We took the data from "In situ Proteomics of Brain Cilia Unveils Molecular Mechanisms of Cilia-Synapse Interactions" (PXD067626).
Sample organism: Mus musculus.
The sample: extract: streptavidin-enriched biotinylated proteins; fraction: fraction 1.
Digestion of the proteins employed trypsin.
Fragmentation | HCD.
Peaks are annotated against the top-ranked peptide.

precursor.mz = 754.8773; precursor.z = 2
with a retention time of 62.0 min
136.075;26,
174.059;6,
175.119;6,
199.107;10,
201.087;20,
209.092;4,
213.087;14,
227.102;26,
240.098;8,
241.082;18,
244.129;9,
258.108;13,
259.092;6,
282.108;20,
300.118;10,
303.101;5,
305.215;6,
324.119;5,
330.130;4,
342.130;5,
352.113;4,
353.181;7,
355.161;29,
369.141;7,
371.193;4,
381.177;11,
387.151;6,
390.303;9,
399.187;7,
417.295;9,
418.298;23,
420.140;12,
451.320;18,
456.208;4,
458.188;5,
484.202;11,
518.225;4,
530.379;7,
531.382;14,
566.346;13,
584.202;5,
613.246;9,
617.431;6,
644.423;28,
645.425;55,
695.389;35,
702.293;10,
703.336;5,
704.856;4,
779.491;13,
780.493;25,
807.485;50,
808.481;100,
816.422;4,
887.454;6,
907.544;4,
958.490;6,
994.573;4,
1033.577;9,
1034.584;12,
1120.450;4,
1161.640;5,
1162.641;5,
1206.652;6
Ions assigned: 174.059 = b_1, 282.108 = internal PDS-18, 300.118 = internal PDS, 303.101 = b_2, 305.215 = cleaved tag, 324.119 = internal EPD-18, 342.130 = internal EPD, 399.187 = internal PDSV, 451.320 = y_1, 566.346 = y_2, 584.202 = b_5-18, 695.389 = y_3, 907.544 = y_5, 994.573 = y_6, 1206.652 = y_8
ID: (ac)-MEPDSVIEDK(tmtpro)
Confidence in the match: 99%
Competing matches: none
Calculated mass: 1507.7401 Da
Error: -0.0 ppm
Cleavages seen: 7 of 9
Organism: Mus musculus
Measured neutral mass: 1507.740 Da
Residues whose order the peaks leave open: P3-D4, V6-I7
Probably mixed in: (tmtpro)-ILNYPEQEEA/2 at m/z 755.39, with 531.382 = b_2, 645.425 = b_3, 702.293 = y_6, 1034.584 = b_6, 1162.641 = b_7